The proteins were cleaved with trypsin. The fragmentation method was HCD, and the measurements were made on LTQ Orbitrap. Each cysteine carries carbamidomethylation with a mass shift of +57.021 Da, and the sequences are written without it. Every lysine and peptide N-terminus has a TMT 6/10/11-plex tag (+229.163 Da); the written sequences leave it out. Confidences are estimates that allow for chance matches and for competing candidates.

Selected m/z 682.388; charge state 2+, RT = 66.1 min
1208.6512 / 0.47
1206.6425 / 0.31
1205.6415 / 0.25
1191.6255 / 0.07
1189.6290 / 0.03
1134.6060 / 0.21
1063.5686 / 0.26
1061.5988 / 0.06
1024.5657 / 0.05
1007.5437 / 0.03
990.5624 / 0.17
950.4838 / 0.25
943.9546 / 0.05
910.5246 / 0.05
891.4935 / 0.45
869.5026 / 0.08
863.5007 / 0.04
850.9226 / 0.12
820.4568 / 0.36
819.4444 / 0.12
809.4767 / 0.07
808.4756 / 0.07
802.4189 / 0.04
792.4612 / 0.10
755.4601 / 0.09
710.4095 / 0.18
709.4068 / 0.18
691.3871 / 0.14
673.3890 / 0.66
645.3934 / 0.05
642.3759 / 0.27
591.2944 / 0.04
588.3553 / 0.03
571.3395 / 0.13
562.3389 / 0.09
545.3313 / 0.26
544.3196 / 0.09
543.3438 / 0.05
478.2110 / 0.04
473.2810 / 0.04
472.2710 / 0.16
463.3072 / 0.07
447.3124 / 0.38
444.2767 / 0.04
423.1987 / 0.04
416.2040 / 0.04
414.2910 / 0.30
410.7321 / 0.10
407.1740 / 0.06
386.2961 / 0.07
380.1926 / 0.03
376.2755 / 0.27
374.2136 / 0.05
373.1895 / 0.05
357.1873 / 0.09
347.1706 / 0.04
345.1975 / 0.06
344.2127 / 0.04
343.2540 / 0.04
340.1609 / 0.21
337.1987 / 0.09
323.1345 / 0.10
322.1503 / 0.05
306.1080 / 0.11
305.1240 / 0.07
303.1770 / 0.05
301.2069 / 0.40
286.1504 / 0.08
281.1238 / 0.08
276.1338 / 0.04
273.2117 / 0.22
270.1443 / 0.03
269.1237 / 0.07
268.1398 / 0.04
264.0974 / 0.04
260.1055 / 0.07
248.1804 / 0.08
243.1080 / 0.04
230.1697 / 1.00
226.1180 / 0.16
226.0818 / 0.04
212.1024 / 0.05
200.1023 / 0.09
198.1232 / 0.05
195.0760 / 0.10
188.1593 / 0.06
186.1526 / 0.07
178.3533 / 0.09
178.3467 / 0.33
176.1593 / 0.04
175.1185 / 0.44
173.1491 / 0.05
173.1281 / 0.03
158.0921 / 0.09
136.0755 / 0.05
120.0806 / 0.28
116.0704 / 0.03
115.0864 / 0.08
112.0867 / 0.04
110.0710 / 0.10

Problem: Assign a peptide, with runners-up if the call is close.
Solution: ALMQFAVAQR
Reliability: 0.99

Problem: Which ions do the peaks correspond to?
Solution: y1 (175.12), y2 (303.18), y3 (374.21), y4 (473.28), y5 (544.32), y6 (691.39), y7 (819.44), y8 (950.48), y9 (1063.57), b1 (301.21), b2 (414.29), b3 (545.33), b4 (673.39), b5 (820.46), b6 (891.49), b7 (990.56), b8 (1061.60), y1-NH3 (158.09), y2-NH3 (286.15), y3-NH3 (357.19), y7-NH3 (802.42), a1 (273.21), a2 (386.30), a4 (645.39), a5 (792.46), a6 (863.50), internal QFA (347.17), internal LMQ (373.19), internal MQF (407.17), internal MQFA (478.21), imm R-NH3 (112.09), imm F (120.08), intact tag (230.17)